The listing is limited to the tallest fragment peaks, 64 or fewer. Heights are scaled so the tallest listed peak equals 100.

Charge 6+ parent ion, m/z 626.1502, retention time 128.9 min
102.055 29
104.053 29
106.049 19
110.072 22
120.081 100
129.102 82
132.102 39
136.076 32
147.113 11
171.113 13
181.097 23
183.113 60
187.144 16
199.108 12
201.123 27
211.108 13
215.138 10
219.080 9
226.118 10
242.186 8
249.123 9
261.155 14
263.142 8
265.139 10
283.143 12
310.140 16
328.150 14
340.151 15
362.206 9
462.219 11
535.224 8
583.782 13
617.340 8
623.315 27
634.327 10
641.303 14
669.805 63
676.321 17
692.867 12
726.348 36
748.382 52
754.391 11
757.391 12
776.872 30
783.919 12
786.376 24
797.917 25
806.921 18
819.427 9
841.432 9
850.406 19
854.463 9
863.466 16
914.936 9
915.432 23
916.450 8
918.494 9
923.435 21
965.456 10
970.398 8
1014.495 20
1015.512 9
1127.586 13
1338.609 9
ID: EVELKPYIAAHFDVLPTEFTLGDDKHYGGFTNK
Confidence: 99%
Modifications: none | Formula: C174H255N41O52 | Precursor mass error: +0.2 ppm | Explained intensity: 72% | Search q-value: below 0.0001 | Order not fixed by the main ion series: E1-D13, D24-K25, G28-F30
Ion assignments:
  102.055 a1
  110.072 immonium H
  120.081 immonium F
  129.102 y1-H2O
  136.076 immonium Y
  147.113 y1
  171.113 int(LG)
  181.097 int(PT-H2O)
  187.144 int(TL-CO)
  199.108 int(PT)
  201.123 a2
  211.108 b2-H2O
  215.138 int(TL)
  242.186 int(LK)
  249.123 int(FT)
  261.155 y2
  310.140 int(PTE-H2O)
  328.150 int(PTE)
  340.151 b3-H2O
  362.206 y3
  462.219 y8 2+
  583.782 y10 2+
  617.340 b11-H2O 2+
  623.315 y6
  641.303 y11 2+
  669.805 y12 2+
  676.321 y18 3+
  726.348 y13 2+
  748.382 b13-H2O 2+
  757.391 b13 2+
  776.872 y14 2+
  786.376 y7
  797.917 b14-H2O 2+
  806.921 b14 2+
  850.406 y15 2+
  854.463 b15-H2O 2+
  863.466 b15 2+
  914.936 y16 2+
  923.435 y8
  965.456 y17 2+
  1338.609 y12

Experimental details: The sample is from Mus musculus. Sample conditions: genotype: wild type; material: forebrain; extract: integral membrane fraction (carbonate-extracted); time: adult. Proteins were subjected to digestion with trypsin.